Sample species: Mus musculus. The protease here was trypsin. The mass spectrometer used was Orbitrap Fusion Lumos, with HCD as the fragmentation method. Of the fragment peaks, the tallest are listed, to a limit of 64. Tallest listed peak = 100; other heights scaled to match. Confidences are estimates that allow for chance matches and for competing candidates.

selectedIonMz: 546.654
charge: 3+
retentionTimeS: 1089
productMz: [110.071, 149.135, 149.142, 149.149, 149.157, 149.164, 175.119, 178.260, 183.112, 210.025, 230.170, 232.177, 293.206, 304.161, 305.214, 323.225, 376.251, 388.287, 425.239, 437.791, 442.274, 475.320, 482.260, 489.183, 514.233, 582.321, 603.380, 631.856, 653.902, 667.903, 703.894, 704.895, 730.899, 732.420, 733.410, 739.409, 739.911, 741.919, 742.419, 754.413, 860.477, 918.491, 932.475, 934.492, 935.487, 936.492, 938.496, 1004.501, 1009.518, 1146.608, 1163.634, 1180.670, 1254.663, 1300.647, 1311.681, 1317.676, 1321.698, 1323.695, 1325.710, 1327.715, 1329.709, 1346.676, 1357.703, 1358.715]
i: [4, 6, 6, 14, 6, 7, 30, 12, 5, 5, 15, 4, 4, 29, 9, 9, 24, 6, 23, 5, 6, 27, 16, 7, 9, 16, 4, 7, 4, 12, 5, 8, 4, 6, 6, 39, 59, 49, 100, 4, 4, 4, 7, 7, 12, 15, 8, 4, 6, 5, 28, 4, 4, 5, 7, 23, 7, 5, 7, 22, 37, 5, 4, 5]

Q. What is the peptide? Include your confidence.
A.
#1 (+304.21)-AVPSK(+304.21)NEER	95%

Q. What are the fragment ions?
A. y1 175.119 | y2 304.161 | y7 1163.634 | b2 475.320 | b1 376.251 | y7^2+ 582.321 | b7^2+ 667.903 | intact tag 305.214 | y8^2+ 631.856 | b8^2+ 732.420 | y7-NH3 1146.608 | PSK(+304.21)NE internal 860.477 | b6^2+ 603.380

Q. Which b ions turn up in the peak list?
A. b1, b2, b6, b7 and b8.

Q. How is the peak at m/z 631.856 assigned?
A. m/z 631.856 is identified as y8^2+, representing the last 8 residues (VPSKNEER), charge 2+.